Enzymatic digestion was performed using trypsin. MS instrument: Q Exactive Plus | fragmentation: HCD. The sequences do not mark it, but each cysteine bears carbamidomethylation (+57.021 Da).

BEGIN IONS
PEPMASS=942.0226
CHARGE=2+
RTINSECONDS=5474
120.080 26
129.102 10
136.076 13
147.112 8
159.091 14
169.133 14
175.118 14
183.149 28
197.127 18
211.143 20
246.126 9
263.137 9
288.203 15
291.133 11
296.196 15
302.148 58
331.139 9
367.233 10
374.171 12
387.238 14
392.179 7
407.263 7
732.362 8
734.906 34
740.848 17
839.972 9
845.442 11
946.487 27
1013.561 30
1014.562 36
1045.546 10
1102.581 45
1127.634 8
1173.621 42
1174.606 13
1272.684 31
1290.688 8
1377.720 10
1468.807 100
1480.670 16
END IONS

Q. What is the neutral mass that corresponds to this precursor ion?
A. Using (m/z − 1.00728) × 2, the mass is 1882.031 Da.

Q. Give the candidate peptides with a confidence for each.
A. GFPLPVVAGVTLQNSDLR [secure, 99%]

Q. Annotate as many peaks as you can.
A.
m/z 120.08: imm. F
m/z 169.13: int PV-CO
m/z 175.12: y(1)
m/z 183.15: int PL-CO
m/z 197.13: int PV
m/z 211.14: int PL
m/z 288.20: y(2)
m/z 296.20: int PVV
m/z 302.15: b(3)
m/z 367.23: int PVVA
m/z 407.26: int PLPV
m/z 732.36: y(6)
m/z 734.91: y(14)²⁺
m/z 839.97: y(16)²⁺
m/z 845.44: y(7)
m/z 946.49: y(8)
m/z 1045.55: y(9)
m/z 1102.58: y(10)
m/z 1173.62: y(11)
m/z 1272.68: y(12)
m/z 1468.81: y(14)

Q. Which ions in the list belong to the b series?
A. b3.

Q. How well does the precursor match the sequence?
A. A theoretical m/z of 942.0229 puts the error at -0.3 ppm.